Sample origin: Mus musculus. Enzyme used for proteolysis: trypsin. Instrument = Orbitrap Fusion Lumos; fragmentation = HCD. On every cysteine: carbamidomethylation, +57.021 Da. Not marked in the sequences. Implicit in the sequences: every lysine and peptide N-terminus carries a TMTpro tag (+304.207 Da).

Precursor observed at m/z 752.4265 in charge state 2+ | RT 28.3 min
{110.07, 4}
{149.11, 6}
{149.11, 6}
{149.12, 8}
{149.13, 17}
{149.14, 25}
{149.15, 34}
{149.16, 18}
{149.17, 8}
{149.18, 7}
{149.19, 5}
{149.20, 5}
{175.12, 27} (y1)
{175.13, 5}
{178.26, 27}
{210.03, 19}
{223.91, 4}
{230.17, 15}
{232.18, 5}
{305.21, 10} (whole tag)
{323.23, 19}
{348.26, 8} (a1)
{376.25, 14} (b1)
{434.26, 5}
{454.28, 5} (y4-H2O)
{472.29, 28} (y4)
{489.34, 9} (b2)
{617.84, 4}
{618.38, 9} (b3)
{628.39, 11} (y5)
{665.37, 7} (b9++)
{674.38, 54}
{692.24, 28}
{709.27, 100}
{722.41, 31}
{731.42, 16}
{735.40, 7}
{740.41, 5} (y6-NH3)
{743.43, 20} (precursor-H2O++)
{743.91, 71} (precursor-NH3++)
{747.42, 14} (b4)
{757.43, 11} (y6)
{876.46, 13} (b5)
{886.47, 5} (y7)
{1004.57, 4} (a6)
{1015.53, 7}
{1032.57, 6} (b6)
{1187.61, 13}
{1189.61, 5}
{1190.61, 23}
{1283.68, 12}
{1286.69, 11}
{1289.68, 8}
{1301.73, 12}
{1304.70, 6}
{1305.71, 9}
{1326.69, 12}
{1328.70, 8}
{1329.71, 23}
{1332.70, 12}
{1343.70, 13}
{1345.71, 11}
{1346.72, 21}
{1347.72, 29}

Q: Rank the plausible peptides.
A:
1. ALEEERPSLR: confident, 99%

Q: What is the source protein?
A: Ribonuclease inhibitor (Rnh1, Q91VI7), residues 444 to 453.

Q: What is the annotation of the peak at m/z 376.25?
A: At m/z 376.25: b1, corresponding to the first residue (A), charge 1+.

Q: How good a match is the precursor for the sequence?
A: Calculated m/z: 752.4261; error: +0.5 ppm.

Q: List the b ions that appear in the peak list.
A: b1, b2, b3, b4, b5, b6 and b9.